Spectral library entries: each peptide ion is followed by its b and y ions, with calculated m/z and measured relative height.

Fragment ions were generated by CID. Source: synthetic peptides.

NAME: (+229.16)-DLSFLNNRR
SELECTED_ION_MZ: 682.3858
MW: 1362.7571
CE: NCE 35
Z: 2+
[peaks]
(331.220 : 1) [y2]
(345.197 : 19) [b1]
(410.233 : 1) [y6++]
(458.281 : 2) [b2]
(510.291 : 100) [y8++]
(545.313 : 2) [b3]
(559.306 : 2) [y4]
(595.330 : 14) [b8++]
(692.382 : 2) [b4]
(805.466 : 3) [b5]
(819.458 : 1) [y6]
(906.490 : 2) [y7]
(919.509 : 3) [b6]
(1019.574 : 16) [y8]
(1033.552 : 3) [b7]
(1189.653 : 35) [b8]

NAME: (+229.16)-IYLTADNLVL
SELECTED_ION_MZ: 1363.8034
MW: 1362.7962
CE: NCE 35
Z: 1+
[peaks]
(506.318 : 6) [b2]
(619.402 : 9) [b3]
(720.449 : 9) [b4]
(791.486 : 8) [b5]
(906.513 : 44) [b6]
(1020.556 : 29) [b7]
(1021.556 : 4) [y9]
(1133.640 : 76) [b8]
(1232.709 : 100) [b9]

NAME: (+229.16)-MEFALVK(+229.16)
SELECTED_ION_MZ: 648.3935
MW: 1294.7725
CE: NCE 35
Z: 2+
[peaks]
(361.211 : 39) [b1]
(376.276 : 100) [y1]
(475.344 : 71) [y2]
(490.253 : 100) [b2]
(588.428 : 57) [y3]
(637.322 : 47) [b3]
(659.465 : 47) [y4]
(708.359 : 62) [b4]
(806.534 : 88) [y5]
(821.443 : 78) [b5]
(920.511 : 60) [b6]
(935.576 : 60) [y6]

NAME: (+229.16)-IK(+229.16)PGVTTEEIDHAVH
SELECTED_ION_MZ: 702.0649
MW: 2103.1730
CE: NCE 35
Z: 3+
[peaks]
(255.145 : 5) [y2]
(326.182 : 2) [y3]
(343.254 : 2) [b1]
(350.760 : 3) [b2++]
(463.241 : 12) [y4]
(477.331 : 5) [b5++]
(527.855 : 4) [b6++]
(578.268 : 7) [y5]
(625.804 : 3) [y11++]
(642.900 : 12) [b8++]
(654.315 : 2) [y12++]
(691.352 : 2) [y6]
(707.421 : 9) [b9++]
(763.963 : 9) [b10++]
(821.477 : 100) [b11++]
(881.470 : 2) [y14++]
(890.006 : 29) [b12++]
(925.525 : 53) [b13++]
(949.437 : 1) [y8]
(953.655 : 2) [b5]
(975.059 : 49) [b14++]
(1050.485 : 1) [y9]
(1151.533 : 2) [y10]

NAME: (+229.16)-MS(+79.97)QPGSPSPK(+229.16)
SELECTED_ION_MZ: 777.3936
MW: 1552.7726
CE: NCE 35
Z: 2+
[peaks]
(361.211 : 12) [b1]
(376.276 : 6) [y1]
(473.328 : 41) [y2]
(528.209 : 7) [b2]
(560.361 : 6) [y3]
(656.268 : 15) [b3]
(657.413 : 47) [y4]
(744.445 : 13) [y5]
(753.320 : 2) [b4]
(801.467 : 6) [y6]
(810.342 : 3) [b5]
(897.374 : 9) [b6]
(898.520 : 100) [y7]
(994.427 : 3) [b7]
(1026.578 : 16) [y8]
(1081.459 : 5) [b8]
(1193.577 : 2) [y9]

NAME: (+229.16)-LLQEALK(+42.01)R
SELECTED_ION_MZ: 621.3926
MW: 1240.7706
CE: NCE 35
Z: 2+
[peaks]
(175.119 : 3) [y1]
(343.254 : 65) [b1]
(345.224 : 10) [y2]
(393.727 : 3) [y6++]
(456.338 : 47) [b2]
(458.309 : 14) [y3]
(529.346 : 74) [y4]
(534.337 : 2) [b7++]
(584.397 : 87) [b3]
(658.388 : 31) [y5]
(713.440 : 65) [b4]
(784.477 : 44) [b5]
(786.447 : 44) [y6]
(897.561 : 59) [b6]
(899.531 : 100) [y7]
(1067.666 : 40) [b7]

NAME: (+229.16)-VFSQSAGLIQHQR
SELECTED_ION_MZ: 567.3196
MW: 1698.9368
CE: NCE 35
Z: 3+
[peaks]
(175.119 : 7) [y1]
(220.622 : 6) [y3++]
(284.651 : 2) [y4++]
(303.178 : 30) [y2]
(329.239 : 13) [b1]
(341.193 : 23) [y5++]
(397.735 : 14) [y6++]
(426.246 : 25) [y7++]
(440.236 : 68) [y3]
(461.764 : 19) [y8++]
(476.307 : 35) [b2]
(505.281 : 12) [y9++]
(569.310 : 1) [y10++]
(612.826 : 6) [y11++]
(681.379 : 100) [y5]
(686.360 : 10) [y12++]
(691.398 : 35) [b4]
(699.391 : 32) [b11++]
(763.420 : 34) [b12++]
(778.430 : 21) [b5]
(794.463 : 17) [y6]
(849.467 : 17) [b6]
(851.485 : 61) [y7]
(906.488 : 78) [b7]
(922.522 : 12) [y8]
(1009.554 : 9) [y9]
(1019.572 : 36) [b8]
(1132.656 : 9) [b9]
(1260.715 : 6) [b10]

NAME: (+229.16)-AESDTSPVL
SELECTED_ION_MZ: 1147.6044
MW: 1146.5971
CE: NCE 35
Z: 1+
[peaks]
(430.250 : 10) [b2]
(517.282 : 7) [b3]
(632.309 : 73) [b4]
(733.357 : 38) [b5]
(820.389 : 100) [b6]
(847.404 : 1) [y8]
(917.441 : 8) [b7]
(1016.510 : 76) [b8]

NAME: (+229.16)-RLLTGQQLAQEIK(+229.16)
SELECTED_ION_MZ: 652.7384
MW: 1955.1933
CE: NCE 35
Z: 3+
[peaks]
(193.639 : 1) [b1++]
(245.184 : 1) [y2++]
(357.247 : 1) [b4++]
(373.734 : 2) [y4++]
(376.276 : 99) [y1]
(385.758 : 2) [b5++]
(386.271 : 2) [b1]
(409.253 : 1) [y5++]
(449.787 : 8) [b6++]
(465.795 : 2) [y6++]
(489.360 : 62) [y2]
(499.355 : 15) [b2]
(513.817 : 61) [b7++]
(529.824 : 6) [y7++]
(570.359 : 100) [b8++]
(593.853 : 5) [y8++]
(605.877 : 75) [b9++]
(612.439 : 11) [b3]
(618.402 : 57) [y3]
(622.364 : 19) [y9++]
(669.906 : 65) [b10++]
(672.888 : 3) [y10++]
(713.487 : 14) [b4]
(729.430 : 17) [y11++]
(734.428 : 90) [b11++]
(746.461 : 39) [y4]
(770.509 : 5) [b5]
(790.970 : 23) [b12++]
(817.498 : 41) [y5]
(898.567 : 19) [b6]
(930.582 : 18) [y6]
(1026.626 : 8) [b7]
(1058.641 : 2) [y7]
(1139.710 : 7) [b8]
(1210.747 : 10) [b9]

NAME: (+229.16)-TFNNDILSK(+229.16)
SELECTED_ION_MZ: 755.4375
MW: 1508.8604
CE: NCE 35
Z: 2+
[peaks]
(331.218 : 11) [b1]
(376.276 : 20) [y1]
(459.777 : 3) [y6++]
(463.308 : 32) [y2]
(478.286 : 9) [b2]
(576.392 : 30) [y3]
(590.332 : 2) [y8++]
(592.329 : 11) [b3]
(689.476 : 85) [y4]
(706.372 : 15) [b4]
(804.503 : 17) [y5]
(821.399 : 100) [b5]
(918.546 : 13) [y6]
(934.483 : 24) [b6]
(1032.589 : 19) [y7]
(1047.567 : 25) [b7]
(1134.599 : 11) [b8]
(1179.657 : 22) [y8]

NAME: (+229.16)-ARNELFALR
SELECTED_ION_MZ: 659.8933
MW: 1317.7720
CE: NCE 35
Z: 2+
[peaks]
(288.203 : 5) [y2]
(301.207 : 6) [b1]
(350.701 : 5) [b4++]
(359.240 : 20) [y3]
(407.243 : 4) [b5++]
(431.743 : 2) [y7++]
(457.308 : 12) [b2]
(480.777 : 14) [b6++]
(506.309 : 8) [y4]
(509.793 : 5) [y8++]
(516.295 : 56) [b7++]
(571.351 : 19) [b3]
(572.837 : 53) [b8++]
(619.393 : 64) [y5]
(700.394 : 50) [b4]
(748.435 : 9) [y6]
(813.478 : 7) [b5]
(862.478 : 23) [y7]
(960.546 : 19) [b6]
(1018.579 : 3) [y8]
(1031.583 : 37) [b7]
(1144.668 : 100) [b8]